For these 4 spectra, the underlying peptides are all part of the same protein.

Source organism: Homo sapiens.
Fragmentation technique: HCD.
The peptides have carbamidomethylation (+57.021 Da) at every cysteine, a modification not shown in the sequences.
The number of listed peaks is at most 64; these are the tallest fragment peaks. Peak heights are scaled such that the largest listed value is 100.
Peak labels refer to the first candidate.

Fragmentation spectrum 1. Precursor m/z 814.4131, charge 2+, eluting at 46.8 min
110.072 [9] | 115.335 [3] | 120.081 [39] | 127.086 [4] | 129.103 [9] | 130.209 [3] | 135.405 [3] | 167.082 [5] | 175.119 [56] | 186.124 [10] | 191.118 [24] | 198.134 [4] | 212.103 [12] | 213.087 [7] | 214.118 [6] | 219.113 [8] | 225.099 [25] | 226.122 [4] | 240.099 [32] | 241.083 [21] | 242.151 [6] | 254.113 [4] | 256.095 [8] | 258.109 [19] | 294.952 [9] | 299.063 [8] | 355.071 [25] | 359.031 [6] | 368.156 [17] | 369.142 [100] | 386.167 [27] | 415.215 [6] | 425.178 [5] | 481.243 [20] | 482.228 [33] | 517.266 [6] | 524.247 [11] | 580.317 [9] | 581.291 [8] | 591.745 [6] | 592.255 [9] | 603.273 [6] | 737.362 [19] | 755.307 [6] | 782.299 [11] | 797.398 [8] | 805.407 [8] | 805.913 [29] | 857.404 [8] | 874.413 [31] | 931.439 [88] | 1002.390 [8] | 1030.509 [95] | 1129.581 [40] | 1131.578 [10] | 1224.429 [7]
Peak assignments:
* 175.119 = y1 +R
* 524.247 = y4 +SFD
* 737.362 = y6 +NV
* 874.413 = y7 +H
* 931.439 = y8 +G
* 1030.509 = y9 +V
* 1129.581 = y10 +V
* 258.109 = b2 +QE
* 386.167 = b3 +Q
* 240.099 = b2-H2O
* 241.083 = b2-NH3
* 368.156 = b3-H2O
* 369.142 = b3-NH3
* 481.243 = b4-H2O
* 482.228 = b4-NH3
* 581.291 = b5-NH3
* 805.407 = p-H2O²⁺
* 186.124 = internal NV-CO
* 214.118 = internal NV
* 242.151 = internal QL
* 110.072 = Imm-H
* 120.081 = Imm-F
Ranked matches:
#1 QEQLVVGHNVSFDR, 99%

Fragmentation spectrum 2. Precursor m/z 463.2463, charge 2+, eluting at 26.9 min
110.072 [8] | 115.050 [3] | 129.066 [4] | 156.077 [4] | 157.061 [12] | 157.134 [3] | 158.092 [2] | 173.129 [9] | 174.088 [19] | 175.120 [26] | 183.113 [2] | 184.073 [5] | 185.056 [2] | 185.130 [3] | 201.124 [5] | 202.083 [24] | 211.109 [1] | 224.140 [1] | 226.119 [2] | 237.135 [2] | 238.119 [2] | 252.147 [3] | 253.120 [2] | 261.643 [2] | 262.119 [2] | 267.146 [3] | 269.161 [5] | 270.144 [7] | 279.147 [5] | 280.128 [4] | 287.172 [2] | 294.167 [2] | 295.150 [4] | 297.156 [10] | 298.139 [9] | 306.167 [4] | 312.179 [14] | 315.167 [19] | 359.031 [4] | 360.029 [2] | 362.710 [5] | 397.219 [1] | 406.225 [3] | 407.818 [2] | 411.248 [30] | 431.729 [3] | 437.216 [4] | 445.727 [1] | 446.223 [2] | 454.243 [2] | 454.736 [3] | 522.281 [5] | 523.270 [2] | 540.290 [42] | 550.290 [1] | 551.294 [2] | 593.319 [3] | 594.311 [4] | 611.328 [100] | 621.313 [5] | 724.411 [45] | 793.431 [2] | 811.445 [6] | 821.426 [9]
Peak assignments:
* 175.120 = y1 +R
* 312.179 = y2 +H
* 411.248 = y3 +V
* 540.290 = y4 +E
* 611.328 = y5 +A
* 306.167 = y5²⁺
* 724.411 = y6 +L
* 362.710 = y6²⁺
* 811.445 = y7 +S
* 406.225 = y7²⁺
* 202.083 = b2 +NS
* 315.167 = b3 +L
* 158.092 = y1-NH3
* 294.167 = y2-H2O
* 295.150 = y2-NH3
* 522.281 = y4-H2O
* 261.643 = y4-H2O²⁺
* 593.319 = y5-H2O
* 793.431 = y7-H2O
* 397.219 = y7-H2O²⁺
* 184.073 = b2-H2O
* 185.056 = b2-NH3
* 297.156 = b3-H2O
* 298.139 = b3-NH3
* 174.088 = a2
* 287.172 = a3
* 454.243 = p-H2O²⁺
* 454.736 = p-NH3²⁺
* 157.134 = internal LA-CO
* 173.129 = internal SL-CO
* 183.113 = internal SL-H2O
* 185.130 = internal LA
* 201.124 = internal SL
* 237.135 = internal VH
* 437.216 = internal AEVH
* 110.072 = Imm-H
Ranked matches:
#1 NSLAEVHR, 99%

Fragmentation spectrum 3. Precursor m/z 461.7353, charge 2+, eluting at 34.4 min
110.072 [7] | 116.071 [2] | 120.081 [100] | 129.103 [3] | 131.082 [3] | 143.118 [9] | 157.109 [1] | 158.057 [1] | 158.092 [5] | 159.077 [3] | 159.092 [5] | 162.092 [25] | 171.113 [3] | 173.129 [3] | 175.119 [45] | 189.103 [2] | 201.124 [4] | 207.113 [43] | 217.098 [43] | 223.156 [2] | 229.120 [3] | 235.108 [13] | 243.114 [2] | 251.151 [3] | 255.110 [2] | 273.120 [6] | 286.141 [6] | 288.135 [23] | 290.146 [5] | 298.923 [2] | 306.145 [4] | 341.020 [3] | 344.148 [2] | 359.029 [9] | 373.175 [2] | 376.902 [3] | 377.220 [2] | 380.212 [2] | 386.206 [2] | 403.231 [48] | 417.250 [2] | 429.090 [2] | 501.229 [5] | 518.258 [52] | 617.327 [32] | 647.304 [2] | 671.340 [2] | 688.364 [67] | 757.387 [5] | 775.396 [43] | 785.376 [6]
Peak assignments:
* 175.119 = y1 +R
* 290.146 = y2 +D
* 403.231 = y3 +I
* 518.258 = y4 +D
* 617.327 = y5 +V
* 688.364 = y6 +A
* 775.396 = y7 +S
* 235.108 = b2 +FS
* 306.145 = b3 +A
* 157.109 = y1-H2O
* 158.092 = y1-NH3
* 273.120 = y2-NH3
* 386.206 = y3-NH3
* 501.229 = y4-NH3
* 671.340 = y6-NH3
* 757.387 = y7-H2O
* 217.098 = b2-H2O
* 288.135 = b3-H2O
* 207.113 = a2
* 131.082 = internal SA-CO
* 143.118 = internal AV-CO
* 159.077 = internal SA
* 171.113 = internal AV
* 201.124 = internal DI-CO
* 229.120 = internal DI
* 286.141 = internal AVD
* 344.148 = internal DID
* 373.175 = internal SAVD
* 120.081 = Imm-F
Ranked matches:
#1 FSAVDIDR, 99%

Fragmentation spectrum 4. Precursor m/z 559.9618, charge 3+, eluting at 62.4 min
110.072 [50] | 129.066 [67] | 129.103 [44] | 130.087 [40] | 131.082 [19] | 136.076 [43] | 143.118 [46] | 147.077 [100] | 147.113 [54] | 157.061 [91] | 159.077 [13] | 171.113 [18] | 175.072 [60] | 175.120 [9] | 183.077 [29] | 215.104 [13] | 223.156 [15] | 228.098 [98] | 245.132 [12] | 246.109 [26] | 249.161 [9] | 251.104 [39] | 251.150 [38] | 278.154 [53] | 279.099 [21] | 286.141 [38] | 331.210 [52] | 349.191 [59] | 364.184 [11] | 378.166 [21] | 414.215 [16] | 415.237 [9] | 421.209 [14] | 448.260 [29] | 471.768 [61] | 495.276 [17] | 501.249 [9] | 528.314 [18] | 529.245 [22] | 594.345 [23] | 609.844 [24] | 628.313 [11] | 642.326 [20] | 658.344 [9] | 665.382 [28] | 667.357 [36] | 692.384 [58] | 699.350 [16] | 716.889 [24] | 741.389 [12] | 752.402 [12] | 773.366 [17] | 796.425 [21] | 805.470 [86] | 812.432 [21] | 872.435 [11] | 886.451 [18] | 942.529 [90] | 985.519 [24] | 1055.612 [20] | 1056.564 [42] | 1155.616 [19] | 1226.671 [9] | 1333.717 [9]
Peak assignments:
* 147.113 = y1 +K
* 278.154 = y2 +M
* 349.191 = y3 +A
* 448.260 = y4 +V
* 692.384 = y6 +ML
* 805.470 = y7 +L
* 942.529 = y8 +H
* 471.768 = y8²⁺
* 1055.612 = y9 +L
* 528.314 = y9²⁺
* 609.844 = y10²⁺ +Y
* 1333.717 = y11 +D
* 667.357 = y11²⁺
* 716.889 = y12²⁺ +V
* 752.402 = y13²⁺ +A
* 175.072 = b2 +SS
* 246.109 = b3 +A
* 129.103 = y1-H2O
* 130.087 = y1-NH3
* 658.344 = y11-H2O²⁺
* 157.061 = b2-H2O
* 228.098 = b3-H2O
* 147.077 = a2
* 131.082 = internal SA-CO
* 143.118 = internal AV-CO
* 159.077 = internal SA
* 171.113 = internal AV
* 215.104 = internal VD
* 223.156 = internal LH-CO
* 245.132 = internal LM
* 251.104 = internal DY-CO
* 251.150 = internal LH
* 279.099 = internal DY
* 286.141 = internal AVD
* 378.166 = internal VDY
* 414.215 = internal YLH
* 415.237 = internal MLVA
* 495.276 = internal LHLM
* 529.245 = internal DYLH
* 110.072 = Imm-H
* 136.076 = Imm-Y
Ranked matches:
#1 SSAVDYLHLMLVAMK, 99%

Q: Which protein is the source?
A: DNA polymerase subunit gamma-1 (POLG, P54098).

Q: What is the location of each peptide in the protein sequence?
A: QEQLVVGHNVSFDR (262-275), NSLAEVHR (354-361), SSAVDYLHLMLVAMK (1103-1117), FSAVDIDR (1180-1187).

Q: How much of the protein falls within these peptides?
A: The coverage comes to 45 of 1239 residues, or 4%.